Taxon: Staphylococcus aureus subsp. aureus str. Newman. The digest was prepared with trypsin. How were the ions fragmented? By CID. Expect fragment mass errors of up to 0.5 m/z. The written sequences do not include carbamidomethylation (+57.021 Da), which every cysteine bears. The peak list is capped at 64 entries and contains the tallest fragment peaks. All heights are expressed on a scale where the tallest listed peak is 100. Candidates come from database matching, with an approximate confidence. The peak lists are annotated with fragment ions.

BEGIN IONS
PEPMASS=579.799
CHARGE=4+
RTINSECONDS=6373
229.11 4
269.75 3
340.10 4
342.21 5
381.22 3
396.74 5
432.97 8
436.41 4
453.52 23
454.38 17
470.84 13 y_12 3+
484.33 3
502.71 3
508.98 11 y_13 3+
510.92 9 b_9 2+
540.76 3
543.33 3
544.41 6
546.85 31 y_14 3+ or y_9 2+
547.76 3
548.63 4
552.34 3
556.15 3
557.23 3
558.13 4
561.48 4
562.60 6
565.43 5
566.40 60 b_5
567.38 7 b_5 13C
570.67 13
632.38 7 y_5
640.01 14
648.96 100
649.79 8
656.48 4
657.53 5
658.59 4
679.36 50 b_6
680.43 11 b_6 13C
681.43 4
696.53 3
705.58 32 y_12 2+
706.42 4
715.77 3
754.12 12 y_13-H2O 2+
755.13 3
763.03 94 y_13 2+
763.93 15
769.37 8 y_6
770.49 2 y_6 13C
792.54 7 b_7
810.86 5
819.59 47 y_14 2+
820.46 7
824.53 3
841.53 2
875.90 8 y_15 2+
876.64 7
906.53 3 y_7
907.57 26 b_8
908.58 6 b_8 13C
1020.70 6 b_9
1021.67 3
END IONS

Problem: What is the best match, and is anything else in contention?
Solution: {"R(+10)GNDILIDLFGADHHGYINR(+10)": "very high, 99%"}

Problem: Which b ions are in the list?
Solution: b5, b6, b7, b8 and b9.